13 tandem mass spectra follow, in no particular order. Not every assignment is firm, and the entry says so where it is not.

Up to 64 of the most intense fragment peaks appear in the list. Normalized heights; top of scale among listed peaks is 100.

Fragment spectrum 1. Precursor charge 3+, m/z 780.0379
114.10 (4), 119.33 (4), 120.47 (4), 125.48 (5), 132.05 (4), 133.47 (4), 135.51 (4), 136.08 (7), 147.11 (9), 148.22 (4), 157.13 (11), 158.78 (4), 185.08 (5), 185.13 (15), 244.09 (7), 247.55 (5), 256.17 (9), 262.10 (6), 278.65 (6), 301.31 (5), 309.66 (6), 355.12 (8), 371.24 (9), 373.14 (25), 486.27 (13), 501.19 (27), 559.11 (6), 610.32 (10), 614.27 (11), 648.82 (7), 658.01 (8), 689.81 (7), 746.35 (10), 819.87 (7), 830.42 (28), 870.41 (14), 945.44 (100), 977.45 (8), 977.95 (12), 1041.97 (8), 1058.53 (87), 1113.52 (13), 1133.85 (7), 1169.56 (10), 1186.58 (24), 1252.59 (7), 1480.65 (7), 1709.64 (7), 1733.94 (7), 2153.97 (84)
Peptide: LAAEDVTFIGPDTHAIQAM(ox)GDK and a sodium ion in place of a proton (+21.982 Da), position not fixed by the fragments [0.40] or something unlisted [0.60]
Peak labels:
  147.11 y1
  157.13 a2
  185.13 b2
  256.17 b3
  689.81 y13++
  746.35 y14++
  819.87 y15++
  870.41 y16++
  977.45 y18++
  1041.97 y19++
  1169.56 precursor++
  2153.97 y20

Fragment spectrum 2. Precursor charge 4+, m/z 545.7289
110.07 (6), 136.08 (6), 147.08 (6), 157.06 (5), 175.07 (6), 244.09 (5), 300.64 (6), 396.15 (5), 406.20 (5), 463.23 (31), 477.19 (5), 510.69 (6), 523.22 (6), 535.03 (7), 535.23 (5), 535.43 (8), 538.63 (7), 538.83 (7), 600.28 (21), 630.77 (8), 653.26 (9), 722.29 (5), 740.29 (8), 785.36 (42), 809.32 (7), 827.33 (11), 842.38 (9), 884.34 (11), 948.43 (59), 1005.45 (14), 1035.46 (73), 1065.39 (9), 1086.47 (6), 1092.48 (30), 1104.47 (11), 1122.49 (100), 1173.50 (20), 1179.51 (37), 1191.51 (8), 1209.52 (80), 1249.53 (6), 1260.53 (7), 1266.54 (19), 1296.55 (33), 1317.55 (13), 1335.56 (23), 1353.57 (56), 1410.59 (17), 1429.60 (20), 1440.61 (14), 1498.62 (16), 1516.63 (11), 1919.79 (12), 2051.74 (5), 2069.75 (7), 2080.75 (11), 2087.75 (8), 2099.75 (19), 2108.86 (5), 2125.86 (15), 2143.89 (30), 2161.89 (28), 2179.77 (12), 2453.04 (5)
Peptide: (cam)-GEQHGSSSGSSSSYGQHGSGSR [0.40] or GE(cam)QHGSSSGSSSSYGQHGSGSR [0.25] or GEQH(cam)GSSSGSSSSYGQHGSGSR [0.05] or something unlisted [0.30]
The site of the modification is ambiguous.
Peak labels under the best match:
  110.07 Imm-H
  136.08 Imm-Y
  147.08 int SS-CO
  157.06 int SS-H2O
  175.07 int SS
  244.09 b2
  300.64 y6++
  406.20 y4
  463.23 y5
  477.19 b10-H2O++
  600.28 y6
  653.26 b6
  722.29 b7-H2O
  740.29 b7
  785.36 y8
  809.32 b8-H2O
  827.33 b8
  884.34 b9
  948.43 y9
  1035.46 y10
  1104.47 y11-H2O
  1122.49 y11
  1191.51 y12-H2O
  1209.52 y12
  1296.55 y13
  1335.56 y14-H2O
  1353.57 y14
  1440.61 y15
  1919.79 y20-NH3

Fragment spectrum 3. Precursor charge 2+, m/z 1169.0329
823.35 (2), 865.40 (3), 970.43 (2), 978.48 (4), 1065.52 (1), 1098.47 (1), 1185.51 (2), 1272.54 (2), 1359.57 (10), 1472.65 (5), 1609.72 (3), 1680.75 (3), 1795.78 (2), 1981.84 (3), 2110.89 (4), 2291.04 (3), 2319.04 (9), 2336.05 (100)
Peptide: LLEGEDAHLSSSQFSSGSQS(fo)SR [0.15] or LLEGEDAHLSSSQFSS(fo)GSQSSR [0.15] or LLEGEDAHLSSSQFSSGSQSS(fo)R [0.15] or LLEGEDAHLSSSQFS(fo)SGSQSSR [0.15] or something unlisted [0.40]
The site of the modification is ambiguous.
Peak labels under the best match:
  823.35 y8
  865.40 b8
  970.43 y9
  978.48 b9
  1065.52 b10
  1098.47 y10
  1185.51 y11
  1272.54 y12
  1359.57 y13
  1472.65 y14
  1609.72 y15
  1680.75 y16
  1795.78 y17
  1981.84 y19
  2110.89 y20

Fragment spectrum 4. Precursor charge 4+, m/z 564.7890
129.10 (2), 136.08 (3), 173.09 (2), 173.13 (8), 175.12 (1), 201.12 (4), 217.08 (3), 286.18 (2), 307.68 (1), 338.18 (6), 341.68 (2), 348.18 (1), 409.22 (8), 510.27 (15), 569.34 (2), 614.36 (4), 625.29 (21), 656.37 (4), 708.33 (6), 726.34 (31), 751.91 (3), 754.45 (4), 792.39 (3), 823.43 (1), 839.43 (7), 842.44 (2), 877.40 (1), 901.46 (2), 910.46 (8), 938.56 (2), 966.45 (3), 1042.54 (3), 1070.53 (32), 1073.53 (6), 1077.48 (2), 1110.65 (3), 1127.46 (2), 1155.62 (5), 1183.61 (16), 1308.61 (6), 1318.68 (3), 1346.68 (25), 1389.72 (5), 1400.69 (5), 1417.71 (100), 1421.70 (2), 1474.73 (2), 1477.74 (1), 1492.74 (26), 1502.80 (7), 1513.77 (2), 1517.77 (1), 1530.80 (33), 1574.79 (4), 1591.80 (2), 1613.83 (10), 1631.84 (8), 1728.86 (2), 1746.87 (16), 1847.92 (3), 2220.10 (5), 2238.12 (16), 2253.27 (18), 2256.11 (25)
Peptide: unknown

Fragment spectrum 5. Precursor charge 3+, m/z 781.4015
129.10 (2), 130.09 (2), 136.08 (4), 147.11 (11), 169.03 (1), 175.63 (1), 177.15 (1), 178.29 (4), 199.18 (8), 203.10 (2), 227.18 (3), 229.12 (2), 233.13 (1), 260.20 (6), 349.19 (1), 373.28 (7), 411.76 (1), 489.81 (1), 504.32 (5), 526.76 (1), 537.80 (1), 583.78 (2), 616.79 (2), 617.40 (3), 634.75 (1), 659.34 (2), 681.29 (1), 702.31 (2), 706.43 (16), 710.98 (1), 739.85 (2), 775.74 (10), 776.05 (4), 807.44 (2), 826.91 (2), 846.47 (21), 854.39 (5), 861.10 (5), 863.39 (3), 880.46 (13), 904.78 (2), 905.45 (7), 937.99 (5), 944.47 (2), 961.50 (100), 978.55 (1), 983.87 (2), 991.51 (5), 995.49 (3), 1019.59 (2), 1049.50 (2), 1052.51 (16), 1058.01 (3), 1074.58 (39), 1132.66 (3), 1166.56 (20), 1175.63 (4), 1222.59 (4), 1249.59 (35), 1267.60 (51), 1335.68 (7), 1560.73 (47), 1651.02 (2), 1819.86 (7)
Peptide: none found

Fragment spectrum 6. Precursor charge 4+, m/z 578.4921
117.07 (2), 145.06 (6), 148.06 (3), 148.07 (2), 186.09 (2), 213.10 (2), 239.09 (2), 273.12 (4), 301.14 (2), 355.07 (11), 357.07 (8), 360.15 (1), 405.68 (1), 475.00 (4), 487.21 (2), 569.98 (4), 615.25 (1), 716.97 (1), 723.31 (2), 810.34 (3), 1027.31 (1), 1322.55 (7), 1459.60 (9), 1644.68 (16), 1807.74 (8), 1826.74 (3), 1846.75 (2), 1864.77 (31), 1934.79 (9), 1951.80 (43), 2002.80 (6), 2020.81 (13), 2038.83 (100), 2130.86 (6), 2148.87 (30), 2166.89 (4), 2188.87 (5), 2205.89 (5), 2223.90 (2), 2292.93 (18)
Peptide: SGQSSRSEQHGSSSGSSSSYGQH [0.60] or something unlisted [0.40]
Peak labels:
  117.07 a2
  145.06 b2
  186.09 int GQ
  273.12 b3
  360.15 b4
  487.21 b15+++
  1459.60 b15
  1807.74 b19
  1846.75 y18-H2O
  1864.77 y18
  1934.79 y19-NH3
  1951.80 y19
  2020.81 y20-H2O
  2038.83 y20
  2148.87 y21-H2O
  2166.89 y21
  2205.89 y22-H2O
  2223.90 y22

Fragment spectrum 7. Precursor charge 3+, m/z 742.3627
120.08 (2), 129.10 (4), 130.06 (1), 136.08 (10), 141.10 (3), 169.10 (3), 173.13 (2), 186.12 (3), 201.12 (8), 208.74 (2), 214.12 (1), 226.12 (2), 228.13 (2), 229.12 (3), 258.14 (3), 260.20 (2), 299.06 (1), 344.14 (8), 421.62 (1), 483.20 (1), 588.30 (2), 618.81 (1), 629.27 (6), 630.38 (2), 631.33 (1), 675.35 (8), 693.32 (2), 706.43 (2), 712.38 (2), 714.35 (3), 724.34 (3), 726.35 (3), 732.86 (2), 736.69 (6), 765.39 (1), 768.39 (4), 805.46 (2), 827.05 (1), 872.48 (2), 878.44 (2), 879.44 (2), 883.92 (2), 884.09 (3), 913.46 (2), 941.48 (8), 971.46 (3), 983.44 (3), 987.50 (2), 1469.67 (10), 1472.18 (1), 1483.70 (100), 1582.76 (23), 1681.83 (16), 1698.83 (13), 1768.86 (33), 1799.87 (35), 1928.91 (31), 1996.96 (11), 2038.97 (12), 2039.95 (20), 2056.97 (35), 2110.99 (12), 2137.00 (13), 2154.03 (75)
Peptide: APQETYADIGGLDNQIQEIK + a sodium ion in place of a proton (+21.982 Da) (site open) [0.90]
Peak labels:
  129.10 y1-H2O
  136.08 Imm-Y
  141.10 a2
  169.10 b2
  201.12 int DI-CO
  226.12 int PQ
  228.13 int IGG
  229.12 int DI
  260.20 y2
  618.81 y11++
  630.38 y5
  675.35 y12++
  736.69 precursor-NH3+++
  768.39 y14++
  872.48 y7
  1698.83 y15
  1799.87 y16
  1928.91 y17
  2038.97 y18-H2O
  2039.95 y18-NH3
  2056.97 y18
  2137.00 y19-NH3
  2154.03 y19

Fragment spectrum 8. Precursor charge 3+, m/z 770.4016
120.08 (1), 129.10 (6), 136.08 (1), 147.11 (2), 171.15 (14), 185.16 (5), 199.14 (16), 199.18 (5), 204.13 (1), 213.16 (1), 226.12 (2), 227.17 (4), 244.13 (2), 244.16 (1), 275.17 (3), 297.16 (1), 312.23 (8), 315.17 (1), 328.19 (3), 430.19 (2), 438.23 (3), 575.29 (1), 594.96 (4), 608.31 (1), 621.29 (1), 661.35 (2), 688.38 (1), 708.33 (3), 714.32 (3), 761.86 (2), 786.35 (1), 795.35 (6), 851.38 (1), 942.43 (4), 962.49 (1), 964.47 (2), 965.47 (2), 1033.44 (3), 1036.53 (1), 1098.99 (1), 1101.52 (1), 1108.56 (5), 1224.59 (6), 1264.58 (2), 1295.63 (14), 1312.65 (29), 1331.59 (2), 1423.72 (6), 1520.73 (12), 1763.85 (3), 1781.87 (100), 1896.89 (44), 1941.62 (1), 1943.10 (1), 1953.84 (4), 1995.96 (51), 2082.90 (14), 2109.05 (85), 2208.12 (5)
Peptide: KVYTGPNRAEYNEVLLEEGK [0.25] or something unlisted [0.75]
Peak labels:
  129.10 y1-H2O
  136.08 Imm-Y
  147.11 y1
  204.13 y2
  315.17 y3-H2O
  575.29 y5
  688.38 y6
  761.86 b13++

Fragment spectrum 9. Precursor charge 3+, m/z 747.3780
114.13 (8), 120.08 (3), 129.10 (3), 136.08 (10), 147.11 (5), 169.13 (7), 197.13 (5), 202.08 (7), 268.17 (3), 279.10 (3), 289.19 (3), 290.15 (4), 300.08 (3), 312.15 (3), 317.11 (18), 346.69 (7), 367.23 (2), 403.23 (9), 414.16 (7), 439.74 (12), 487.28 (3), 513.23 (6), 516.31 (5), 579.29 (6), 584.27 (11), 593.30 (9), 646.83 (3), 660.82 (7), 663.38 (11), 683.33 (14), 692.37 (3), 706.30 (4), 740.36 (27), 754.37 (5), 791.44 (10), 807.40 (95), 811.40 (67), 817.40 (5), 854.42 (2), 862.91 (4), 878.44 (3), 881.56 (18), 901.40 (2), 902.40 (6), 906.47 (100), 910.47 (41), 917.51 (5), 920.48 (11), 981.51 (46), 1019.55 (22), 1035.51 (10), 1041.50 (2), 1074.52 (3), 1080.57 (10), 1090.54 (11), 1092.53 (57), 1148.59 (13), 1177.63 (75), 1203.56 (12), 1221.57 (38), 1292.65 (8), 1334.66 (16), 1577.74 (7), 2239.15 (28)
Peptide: FSLAATRSNDPVAVAFADM(ox)LK [0.90]
Peak labels:
  120.08 Imm-F
  129.10 y1-H2O
  147.11 y1
  268.17 int PVA
  290.15 int AFA
  312.15 int DPV
  317.11 int SND
  367.23 int PVAV
  414.16 int SNDP
  593.30 y5
  646.83 y12++
  740.36 y6
  811.40 y7
  910.47 y8
  917.51 y9-CH4SO
  981.51 y9
  1080.57 y10
  1177.63 y11
  1292.65 y12

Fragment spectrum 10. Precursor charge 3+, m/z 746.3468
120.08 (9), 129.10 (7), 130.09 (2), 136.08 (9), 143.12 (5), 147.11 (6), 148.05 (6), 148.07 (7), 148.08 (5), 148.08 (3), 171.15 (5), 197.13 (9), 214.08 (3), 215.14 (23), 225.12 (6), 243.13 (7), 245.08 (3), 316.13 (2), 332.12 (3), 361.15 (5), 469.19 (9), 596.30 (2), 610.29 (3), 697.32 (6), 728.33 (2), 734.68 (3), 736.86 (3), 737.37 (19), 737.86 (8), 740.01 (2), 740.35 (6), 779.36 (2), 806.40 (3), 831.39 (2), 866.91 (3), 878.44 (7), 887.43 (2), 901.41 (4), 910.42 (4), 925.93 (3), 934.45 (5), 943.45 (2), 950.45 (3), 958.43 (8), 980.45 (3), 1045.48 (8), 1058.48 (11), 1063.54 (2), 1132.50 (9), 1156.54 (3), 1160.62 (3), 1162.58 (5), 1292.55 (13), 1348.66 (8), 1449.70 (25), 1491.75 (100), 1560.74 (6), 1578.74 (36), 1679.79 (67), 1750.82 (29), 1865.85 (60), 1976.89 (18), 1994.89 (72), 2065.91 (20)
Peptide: ELEDATETADAMNREVS(fo)SLK [0.15] or ELEDATETADAMNREVSS(fo)LK [0.15] or something unlisted [0.70]
The site of the modification is ambiguous.
Peak labels under the best match:
  129.10 y1-H2O
  130.09 y1-NH3
  147.11 y1
  215.14 a2
  225.12 b2-H2O
  243.13 b2
  245.08 int ED
  469.19 b4-H2O
  831.39 y15-H2O++
  866.91 y16-H2O++
  1162.58 y10
  1348.66 y12
  1449.70 y13
  1578.74 y14
  1679.79 y15
  1750.82 y16
  1865.85 y17
  1976.89 y18-H2O
  1994.89 y18

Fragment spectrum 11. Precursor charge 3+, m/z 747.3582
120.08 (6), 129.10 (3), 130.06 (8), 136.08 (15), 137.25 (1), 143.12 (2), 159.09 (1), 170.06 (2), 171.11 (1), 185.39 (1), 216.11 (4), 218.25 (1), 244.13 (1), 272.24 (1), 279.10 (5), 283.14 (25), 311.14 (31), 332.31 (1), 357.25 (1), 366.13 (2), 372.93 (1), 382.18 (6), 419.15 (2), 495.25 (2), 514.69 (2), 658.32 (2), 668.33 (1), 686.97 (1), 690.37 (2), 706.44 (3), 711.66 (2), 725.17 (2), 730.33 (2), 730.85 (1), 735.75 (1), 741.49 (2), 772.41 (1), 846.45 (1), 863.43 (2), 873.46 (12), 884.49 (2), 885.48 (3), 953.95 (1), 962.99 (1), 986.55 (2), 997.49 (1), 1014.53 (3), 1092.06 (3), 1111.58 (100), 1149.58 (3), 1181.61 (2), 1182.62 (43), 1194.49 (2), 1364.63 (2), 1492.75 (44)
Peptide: unassigned

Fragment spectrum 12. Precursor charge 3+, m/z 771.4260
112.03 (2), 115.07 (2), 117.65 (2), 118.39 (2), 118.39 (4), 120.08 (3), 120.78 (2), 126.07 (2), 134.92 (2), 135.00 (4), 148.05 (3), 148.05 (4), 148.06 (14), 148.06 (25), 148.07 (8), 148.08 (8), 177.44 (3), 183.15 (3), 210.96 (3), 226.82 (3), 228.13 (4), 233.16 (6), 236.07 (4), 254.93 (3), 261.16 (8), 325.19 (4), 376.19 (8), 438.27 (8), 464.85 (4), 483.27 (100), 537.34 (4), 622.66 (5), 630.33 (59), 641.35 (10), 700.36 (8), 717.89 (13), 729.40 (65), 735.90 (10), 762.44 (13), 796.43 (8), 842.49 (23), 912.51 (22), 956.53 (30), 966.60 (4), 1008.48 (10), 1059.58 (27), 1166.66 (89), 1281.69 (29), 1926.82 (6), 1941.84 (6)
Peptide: FLDLSLFTHRGFLLYLSGNV [0.35] or something unlisted [0.65]
Peak labels:
  120.08 Imm-F
  233.16 a2
  261.16 b2
  376.19 b3
  717.89 b12++
  912.51 b15++

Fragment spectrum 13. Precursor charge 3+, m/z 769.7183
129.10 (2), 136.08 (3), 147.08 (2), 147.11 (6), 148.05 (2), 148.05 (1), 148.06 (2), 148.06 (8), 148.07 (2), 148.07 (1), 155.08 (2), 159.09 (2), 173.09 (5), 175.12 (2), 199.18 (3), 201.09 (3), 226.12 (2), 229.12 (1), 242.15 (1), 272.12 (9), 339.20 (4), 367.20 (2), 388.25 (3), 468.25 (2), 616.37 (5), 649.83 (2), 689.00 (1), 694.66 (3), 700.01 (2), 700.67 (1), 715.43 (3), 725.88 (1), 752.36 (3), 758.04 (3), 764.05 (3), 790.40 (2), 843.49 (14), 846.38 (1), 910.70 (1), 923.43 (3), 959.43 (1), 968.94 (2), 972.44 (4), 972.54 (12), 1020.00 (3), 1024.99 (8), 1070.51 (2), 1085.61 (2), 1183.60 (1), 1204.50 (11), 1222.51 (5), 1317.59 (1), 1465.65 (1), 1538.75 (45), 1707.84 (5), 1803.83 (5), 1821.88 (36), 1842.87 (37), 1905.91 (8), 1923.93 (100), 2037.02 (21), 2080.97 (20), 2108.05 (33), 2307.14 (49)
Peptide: EAALTNEEVGADLEQVEVLQK with a sodium ion in place of a proton (+21.982 Da); the site is not settled [0.90]
Peak labels:
  129.10 y1-H2O
  147.11 y1
  173.09 a2
  201.09 b2
  272.12 b3
  367.20 b4-H2O
  388.25 y3
  468.25 b5-H2O
  616.37 y5
  715.43 y6
  843.49 y7
  972.54 y8
  1204.50 b12-H2O
  1222.51 b12
  1317.59 b13-H2O
  1707.84 y15
  1821.88 y16
  1905.91 y17-NH3

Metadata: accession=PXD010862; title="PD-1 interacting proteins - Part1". Sample: Mus musculus. The proteins underwent trypsin digestion. Data were collected on Orbitrap Fusion Lumos. Where isotope peaks gave a fragment's charge, it was converted to its singly charged m/z.